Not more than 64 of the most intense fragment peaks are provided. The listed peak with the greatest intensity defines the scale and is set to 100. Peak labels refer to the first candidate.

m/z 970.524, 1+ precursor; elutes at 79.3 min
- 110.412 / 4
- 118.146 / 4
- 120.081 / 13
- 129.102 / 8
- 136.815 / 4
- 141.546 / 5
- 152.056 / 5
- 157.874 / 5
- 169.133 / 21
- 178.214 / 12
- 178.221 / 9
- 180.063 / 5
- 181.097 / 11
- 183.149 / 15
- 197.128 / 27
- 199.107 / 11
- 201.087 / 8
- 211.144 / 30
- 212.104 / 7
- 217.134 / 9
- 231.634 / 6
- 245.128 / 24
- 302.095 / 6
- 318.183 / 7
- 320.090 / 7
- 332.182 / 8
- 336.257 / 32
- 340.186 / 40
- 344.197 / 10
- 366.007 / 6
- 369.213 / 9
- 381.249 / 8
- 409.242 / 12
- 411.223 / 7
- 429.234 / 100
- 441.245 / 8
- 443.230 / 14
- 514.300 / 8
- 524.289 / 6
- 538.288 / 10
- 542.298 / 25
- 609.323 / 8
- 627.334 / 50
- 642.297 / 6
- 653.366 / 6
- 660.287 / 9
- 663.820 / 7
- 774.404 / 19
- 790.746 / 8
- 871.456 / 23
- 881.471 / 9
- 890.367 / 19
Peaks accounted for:
* 332.182 = y3
* 429.234 = y4
* 627.334 = y6
* 774.404 = y7
* 871.456 = y8
* 197.128 = b2
* 344.197 = b3
* 441.245 = b4
* 542.298 = b5
* 881.471 = b8
* 201.087 = y2-H2O
* 411.223 = y4-H2O
* 609.323 = y6-H2O
* 524.289 = b5-H2O
* 169.133 = a2
* 514.300 = a5
* 181.097 = internal PT-H2O
* 183.149 = internal PL-CO
* 199.107 = internal PT
* 211.144 = internal PL
* 217.134 = internal PF-CO
* 245.128 = internal PF
* 340.186 = internal PLE
* 409.242 = internal PTPL
* 443.230 = internal PFPT
* 538.288 = internal PTPLE
* 653.366 = internal PFPTPL
* 120.081 = imm(F)
Putative peptide: VPFPTPLEA, probability 99%
Modifications: none
Elemental formula: C47H71N9O13
Calculated monoisotopic mass: 969.5171 Da
Backbone bonds with an ion: 7 of 8
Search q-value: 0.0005
Source protein: EKC/KEOPS complex subunit LAGE3 (LAGE3, Q14657)
Protein positions: 67-75

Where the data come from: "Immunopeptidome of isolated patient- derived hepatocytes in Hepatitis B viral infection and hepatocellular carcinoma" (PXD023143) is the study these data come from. The biological material was derived from Homo sapiens. Peptides analyzed as is, no protease digest. The instrument in this experiment was Orbitrap Fusion Lumos; ions were fragmented by HCD.